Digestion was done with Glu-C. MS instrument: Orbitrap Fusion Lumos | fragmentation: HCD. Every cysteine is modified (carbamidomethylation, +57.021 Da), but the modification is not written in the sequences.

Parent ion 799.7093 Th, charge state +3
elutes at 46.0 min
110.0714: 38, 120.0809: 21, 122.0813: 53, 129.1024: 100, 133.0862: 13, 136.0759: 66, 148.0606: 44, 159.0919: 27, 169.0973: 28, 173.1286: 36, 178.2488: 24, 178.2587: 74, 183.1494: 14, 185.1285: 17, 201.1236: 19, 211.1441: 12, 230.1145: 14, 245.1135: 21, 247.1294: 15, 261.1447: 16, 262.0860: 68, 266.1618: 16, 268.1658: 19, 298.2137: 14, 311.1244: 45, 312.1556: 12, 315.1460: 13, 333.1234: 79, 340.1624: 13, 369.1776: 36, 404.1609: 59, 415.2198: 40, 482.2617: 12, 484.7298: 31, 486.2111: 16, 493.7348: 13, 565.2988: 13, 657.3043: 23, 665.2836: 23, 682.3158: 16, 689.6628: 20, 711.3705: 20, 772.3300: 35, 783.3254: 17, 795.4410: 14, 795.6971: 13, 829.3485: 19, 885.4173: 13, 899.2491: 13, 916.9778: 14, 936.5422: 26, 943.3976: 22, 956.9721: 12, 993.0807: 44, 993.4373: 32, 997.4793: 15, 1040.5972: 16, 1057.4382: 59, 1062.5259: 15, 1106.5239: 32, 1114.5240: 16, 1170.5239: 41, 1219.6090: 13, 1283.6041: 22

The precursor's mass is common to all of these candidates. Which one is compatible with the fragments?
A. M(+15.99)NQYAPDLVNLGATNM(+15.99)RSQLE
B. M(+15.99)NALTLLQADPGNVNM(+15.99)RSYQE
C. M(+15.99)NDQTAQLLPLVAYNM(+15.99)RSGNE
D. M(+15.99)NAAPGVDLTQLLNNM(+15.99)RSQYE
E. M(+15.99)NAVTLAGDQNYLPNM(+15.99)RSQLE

Option: D; peptide: M(+15.99)NAAPGVDLTQLLNNM(+15.99)RSQYE. Match counts for b and y ions: 3 for A, 6 for B, 3 for C, 16 for D and 4 for E.

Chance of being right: 0.99
Assignments:
  136.0759 imm(Y)
  148.0606 y1
  262.0860 b2
  311.1244 y2
  333.1234 b3
  340.1624 b4-CH4SO
  369.1776 int. PGVD
  404.1609 b4
  482.2617 int. PGVDL
  657.3043 b7
  665.2836 y5-NH3
  682.3158 y5
  772.3300 b8
  829.3485 y6
  885.4173 b9
  943.3976 y7
  993.4373 y8-CH4SO
  997.4793 y17(2+)
  1057.4382 y8
  1106.5239 y9-CH4SO
  1114.5240 b11
  1170.5239 y9
  1219.6090 y10-CH4SO
  1283.6041 y10